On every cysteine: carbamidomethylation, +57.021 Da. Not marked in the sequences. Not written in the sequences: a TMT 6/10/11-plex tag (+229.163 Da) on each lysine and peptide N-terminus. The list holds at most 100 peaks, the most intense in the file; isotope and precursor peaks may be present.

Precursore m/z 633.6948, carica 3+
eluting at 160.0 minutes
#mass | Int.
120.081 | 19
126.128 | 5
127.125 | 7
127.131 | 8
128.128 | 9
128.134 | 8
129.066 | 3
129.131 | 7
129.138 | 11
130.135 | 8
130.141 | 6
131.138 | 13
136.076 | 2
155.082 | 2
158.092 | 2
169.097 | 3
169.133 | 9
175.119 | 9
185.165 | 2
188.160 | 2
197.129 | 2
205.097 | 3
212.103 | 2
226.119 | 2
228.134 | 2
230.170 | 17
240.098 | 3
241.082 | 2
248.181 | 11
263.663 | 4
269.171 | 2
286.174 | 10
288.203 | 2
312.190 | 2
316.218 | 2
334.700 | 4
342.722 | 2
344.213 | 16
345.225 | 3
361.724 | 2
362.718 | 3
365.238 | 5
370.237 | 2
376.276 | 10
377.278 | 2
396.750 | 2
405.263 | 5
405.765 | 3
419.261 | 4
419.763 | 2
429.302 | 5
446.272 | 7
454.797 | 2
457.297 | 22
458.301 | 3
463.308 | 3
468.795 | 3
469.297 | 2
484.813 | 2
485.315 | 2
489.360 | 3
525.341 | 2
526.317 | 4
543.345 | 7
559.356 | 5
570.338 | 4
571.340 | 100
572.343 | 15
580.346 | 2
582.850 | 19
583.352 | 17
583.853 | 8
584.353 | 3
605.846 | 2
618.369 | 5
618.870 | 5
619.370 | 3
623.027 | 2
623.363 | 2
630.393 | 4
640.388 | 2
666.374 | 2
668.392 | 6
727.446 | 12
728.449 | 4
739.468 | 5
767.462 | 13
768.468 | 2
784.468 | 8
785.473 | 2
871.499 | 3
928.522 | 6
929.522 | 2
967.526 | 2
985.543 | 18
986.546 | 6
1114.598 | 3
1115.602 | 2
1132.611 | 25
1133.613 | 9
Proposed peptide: NLNPVFGGSGPALTGLR
Reliability: firm, 99%
PTMs: only the fixed ones; Share of listed intensity explained: 73%; Bond coverage: 16 of 16; Order not shown by the fragments: none
Fragment annotation:
120.081 immonium F
126.128 tag reporter
127.125 tag reporter
127.131 tag reporter
128.128 tag reporter
128.134 tag reporter
129.131 tag reporter
129.138 tag reporter
130.135 tag reporter
130.141 tag reporter
131.138 tag reporter
155.082 internal GP
158.092 y1-NH3
169.097 internal PA
169.133 internal PV-CO
175.119 y1
197.129 internal PV
205.097 internal FG
212.103 internal NP
226.119 internal GPA
228.134 internal LN
230.170 intact tag
286.174 internal ALT
288.203 y2
316.218 a1
344.213 b1
345.225 y3
429.302 a2
446.272 y4
457.297 b2
458.301 b2 13C
543.345 a3
559.356 y5
571.340 b3
572.343 b3 13C
630.393 y6
668.392 b4
727.446 y7
728.449 y7 13C
739.468 a5
767.462 b5
768.468 b5 13C
784.468 y8
785.473 y8 13C
871.499 y9
928.522 y10
929.522 y10 13C
967.526 y11-H2O
985.543 y11
986.546 y11 13C
1114.598 y12-H2O
1115.602 y12-H2O 13C
1132.611 y12
1133.613 y12 13C

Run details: organism=Homo sapiens. Cleaved with trypsin. The instrument was Q Exactive, and the fragmentation method was HCD.